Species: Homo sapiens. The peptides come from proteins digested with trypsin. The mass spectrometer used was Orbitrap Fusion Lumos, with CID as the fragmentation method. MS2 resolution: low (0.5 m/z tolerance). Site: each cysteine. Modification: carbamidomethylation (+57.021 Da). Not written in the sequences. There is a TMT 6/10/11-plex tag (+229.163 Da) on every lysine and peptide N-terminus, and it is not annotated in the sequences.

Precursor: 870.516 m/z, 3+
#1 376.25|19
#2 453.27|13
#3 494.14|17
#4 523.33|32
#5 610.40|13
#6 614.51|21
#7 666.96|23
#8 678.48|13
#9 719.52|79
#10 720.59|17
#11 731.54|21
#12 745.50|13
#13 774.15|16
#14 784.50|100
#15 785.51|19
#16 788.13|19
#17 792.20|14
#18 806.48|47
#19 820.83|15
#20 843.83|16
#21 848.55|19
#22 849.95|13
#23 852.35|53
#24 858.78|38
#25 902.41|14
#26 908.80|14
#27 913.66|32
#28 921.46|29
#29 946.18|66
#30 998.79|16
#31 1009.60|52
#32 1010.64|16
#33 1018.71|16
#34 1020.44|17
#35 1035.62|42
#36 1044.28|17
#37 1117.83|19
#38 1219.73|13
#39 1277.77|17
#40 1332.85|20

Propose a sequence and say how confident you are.
SAILGLPQPLLELNDSPVFK 99%

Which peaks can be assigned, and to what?
376.25 (y1), 523.33 (y2), 610.40 (b10^2), 614.51 (b4), 666.96 (b11^2), 719.52 (y4), 720.59 (y4 isotope), 731.54 (b12^2), 784.50 (b6), 785.51 (b6 isotope), 788.13 (b13^2), 806.48 (y5), 902.41 (b15^2), 913.66 (y14^2), 921.46 (y6), 946.18 (b16^2), 998.79 (y16^2), 1009.60 (b8), 1010.64 (b8 isotope), 1035.62 (y7), 1044.28 (b18^2), 1117.83 (b19^2), 1219.73 (b10), 1277.77 (y9), 1332.85 (b11)

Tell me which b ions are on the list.
b4, b6, b8, b10, b11, b12, b13, b15, b16, b18 and b19.

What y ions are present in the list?
y1, y2, y4, y5, y6, y7, y9, y14 and y16.

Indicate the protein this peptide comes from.
Exportin-5 (XPO5, Q9HAV4), residues 811 to 830.

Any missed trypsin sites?
Count: 0.